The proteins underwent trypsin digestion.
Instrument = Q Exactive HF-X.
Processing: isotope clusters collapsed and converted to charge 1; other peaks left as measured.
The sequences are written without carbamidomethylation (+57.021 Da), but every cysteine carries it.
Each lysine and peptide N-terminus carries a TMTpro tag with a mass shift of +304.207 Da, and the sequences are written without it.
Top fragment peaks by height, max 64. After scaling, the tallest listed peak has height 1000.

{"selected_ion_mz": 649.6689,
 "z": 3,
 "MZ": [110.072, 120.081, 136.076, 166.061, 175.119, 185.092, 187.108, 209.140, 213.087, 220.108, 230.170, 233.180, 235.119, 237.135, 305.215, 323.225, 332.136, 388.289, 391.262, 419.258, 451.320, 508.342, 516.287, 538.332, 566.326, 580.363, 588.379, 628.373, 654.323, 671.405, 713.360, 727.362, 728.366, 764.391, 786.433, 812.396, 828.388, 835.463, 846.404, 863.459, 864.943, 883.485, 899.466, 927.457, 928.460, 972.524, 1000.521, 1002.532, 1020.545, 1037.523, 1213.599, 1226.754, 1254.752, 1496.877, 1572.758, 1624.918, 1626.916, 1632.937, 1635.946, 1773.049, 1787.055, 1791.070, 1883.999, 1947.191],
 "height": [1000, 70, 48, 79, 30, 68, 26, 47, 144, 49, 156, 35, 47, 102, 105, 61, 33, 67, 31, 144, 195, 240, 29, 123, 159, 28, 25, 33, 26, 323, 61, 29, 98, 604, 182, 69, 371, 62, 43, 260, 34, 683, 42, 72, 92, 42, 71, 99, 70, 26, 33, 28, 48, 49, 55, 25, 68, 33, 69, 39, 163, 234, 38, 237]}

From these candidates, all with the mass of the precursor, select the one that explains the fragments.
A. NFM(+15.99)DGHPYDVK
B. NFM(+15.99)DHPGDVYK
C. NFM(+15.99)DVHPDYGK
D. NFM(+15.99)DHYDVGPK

NFM(+15.99)DVHPDYGK, option C. b and y ions that find a matching peak: 5 for A, 5 for B, 11 for C and 5 for D.

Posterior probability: 99%
Fragment annotation: 110.072 (immonium H) | 120.081 (immonium F) | 136.076 (immonium Y) | 185.092 (int(PD-CO)) | 209.140 (int(VH-CO)) | 213.087 (int(PD)) | 235.119 (int(HP)) | 237.135 (int(VH)) | 305.215 (tag ion) | 391.262 (a1) | 419.258 (b1) | 451.320 (y1) | 508.342 (y2) | 538.332 (a2) | 566.326 (b2) | 671.405 (y3) | 713.360 (b3) | 764.391 (b4-CH4SO) | 786.433 (y4) | 828.388 (b4) | 863.459 (b5-CH4SO) | 883.485 (y5) | 899.466 (a5) | 927.457 (b5) | 1000.521 (b6-CH4SO) | 1002.532 (y6-H2O) | 1020.545 (y6)